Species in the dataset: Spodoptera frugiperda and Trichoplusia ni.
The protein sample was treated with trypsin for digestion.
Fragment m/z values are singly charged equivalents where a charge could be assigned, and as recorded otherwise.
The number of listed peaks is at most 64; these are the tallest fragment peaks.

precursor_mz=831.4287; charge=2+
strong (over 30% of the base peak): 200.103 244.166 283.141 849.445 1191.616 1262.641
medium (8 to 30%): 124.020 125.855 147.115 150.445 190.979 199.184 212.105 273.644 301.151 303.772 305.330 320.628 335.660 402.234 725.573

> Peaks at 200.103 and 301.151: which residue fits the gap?
They sit 101.048 apart, and that matches threonine (T) (residue mass 101.048).

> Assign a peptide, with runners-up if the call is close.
{"AQTVADNIFNSVSAPK": "secure, 99%"}

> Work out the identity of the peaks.
y1: 147.115
y2: 244.166
y4: 402.234
y8: 849.445
y11: 1191.616
y12: 1262.641
b2: 200.103
b3: 301.151
b3-H2O: 283.141

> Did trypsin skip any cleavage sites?
The peptide contains none.

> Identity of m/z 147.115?
m/z 147.115 is assigned as y1, that is, the last residue (K), charge 1+.